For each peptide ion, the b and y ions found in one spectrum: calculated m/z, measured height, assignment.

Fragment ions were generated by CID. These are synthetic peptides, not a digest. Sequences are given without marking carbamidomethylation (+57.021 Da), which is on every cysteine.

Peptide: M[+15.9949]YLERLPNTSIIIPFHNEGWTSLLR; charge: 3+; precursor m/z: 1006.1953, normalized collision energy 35
295.187 10 y5++
311.106 10 b2
424.190 20 b3
481.259 20 y8++
488.319 30 y4
517.260 30 b8++
538.280 10 y9++
553.233 20 b4
567.784 30 b9++
589.367 60 y5
606.810 260 y10++
611.300 130 b10++
667.842 210 b11++
680.344 30 y11++
709.334 30 b5
724.384 150 b12++
728.870 629 y12++
775.446 40 y6
780.926 50 b13++
785.412 240 y13++
822.418 120 b6
829.453 30 b14++
832.468 170 y7
841.954 40 y14++
898.496 30 y15++
919.471 40 b7
942.012 50 y16++
961.510 140 y8
971.516 110 b16++
992.536 70 y17++
1028.538 20 b17++
1033.514 40 b8
1049.558 20 y18++
1075.553 220 y9
1093.059 20 b18++
1098.084 20 y19++
1121.570 40 b19++
1134.561 30 b9
1154.626 40 y20++
1212.612 110 y10
1214.609 60 b20++
1221.593 40 b10
1232.677 50 y21++
1265.133 30 b21++
1308.649 20 b22++
1334.677 110 b11
1353.740 20 y23++
1359.680 70 y11
1421.734 50 b24++
1447.761 130 b12
1456.733 999 y12
1560.845 300 b13
1569.817 80 y13
1682.901 30 y14
1804.967 30 b15

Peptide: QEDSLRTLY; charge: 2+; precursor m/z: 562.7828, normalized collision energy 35
182.081 444 y1
258.108 111 b2
295.165 148 y2
373.135 37 b3
376.719 37 y6++
396.213 74 y3
415.704 62 b7++
460.167 25 b4
472.246 999 b8++
552.314 370 y4
573.251 25 b5
665.398 197 y5
729.353 49 b6
752.430 111 y6
830.400 62 b7
867.457 308 y7
943.484 185 b8
996.500 37 y8

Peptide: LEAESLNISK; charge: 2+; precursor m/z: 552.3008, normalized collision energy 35
234.145 40 y2
243.134 280 b2
314.171 60 b3
347.229 20 y3
431.237 10 y8++
443.214 60 b4
461.272 90 y4
495.759 10 y9++
530.246 20 b5
574.356 60 y5
643.330 30 b6
661.388 210 y6
757.373 20 b7
790.430 170 y7
861.468 999 y8
870.457 50 b8
957.489 20 b9
990.510 50 y9

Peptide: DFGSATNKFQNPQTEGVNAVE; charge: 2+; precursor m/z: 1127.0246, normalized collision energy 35
432.209 40 y4
579.241 10 b6
588.299 60 y6
654.304 20 b12++
693.284 20 b7
717.341 60 y7
718.334 10 b13++
780.886 20 y14++
818.389 80 y8
821.379 60 b8
833.379 20 b15++
837.908 20 y15++
861.890 20 b16++
888.432 30 y16++
911.424 120 b17++
923.950 20 y17++
946.448 50 y9
967.466 10 y18++
968.447 220 b9
995.977 200 y19++
1003.964 589 b19++
1043.500 979 y10
1053.498 729 b20++
1069.511 220 y20++
1096.506 450 b10
1157.543 220 y11
1210.549 999 b11
1285.602 90 y12
1307.601 20 b12
1432.670 90 y13
1435.660 160 b13
1536.708 110 b14
1560.765 40 y14
1665.750 250 b15
1674.808 30 y15
1722.772 20 b16
1775.856 30 y16
1821.840 160 b17

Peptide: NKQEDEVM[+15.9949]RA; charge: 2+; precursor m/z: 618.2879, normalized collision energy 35
243.145 207 b2
246.156 75 y2
371.204 189 b3
372.662 19 b6++
393.191 113 y3
492.260 189 y4
500.246 94 b4
561.266 358 y9++
573.764 490 b9++
621.302 38 y5
736.329 396 y6
744.316 75 b6
843.384 75 b7
865.372 716 y7
990.420 38 b8
993.431 999 y8

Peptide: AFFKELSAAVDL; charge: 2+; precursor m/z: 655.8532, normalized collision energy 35
219.113 30 b2
247.129 380 y2
346.197 160 y3
366.181 40 b3
412.221 40 b7++
417.234 220 y4
447.740 30 b8++
483.258 230 b9++
488.271 140 y5
494.276 50 b4
532.792 330 b10++
546.800 90 y10++
575.304 450 y6
590.306 919 b11++
620.335 30 y11++
623.319 110 b5
688.388 30 y7
736.403 729 b6
817.430 50 y8
823.435 310 b7
894.472 559 b8
945.525 50 y9
965.509 729 b9
1064.578 999 b10
1092.594 80 y10
1179.604 110 b11

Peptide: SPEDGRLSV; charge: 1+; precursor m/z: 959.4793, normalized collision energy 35
429.162 20 b4
531.325 999 y5
642.284 130 b6
646.352 270 y6
755.368 40 b7
775.394 130 y7
842.400 70 b8
872.447 30 y8

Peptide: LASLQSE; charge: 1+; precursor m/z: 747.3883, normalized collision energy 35
272.160 90 b3
363.151 370 y3
385.245 120 b4
476.235 120 y4
513.303 999 b5
563.267 370 y5
600.335 400 b6
634.304 20 y6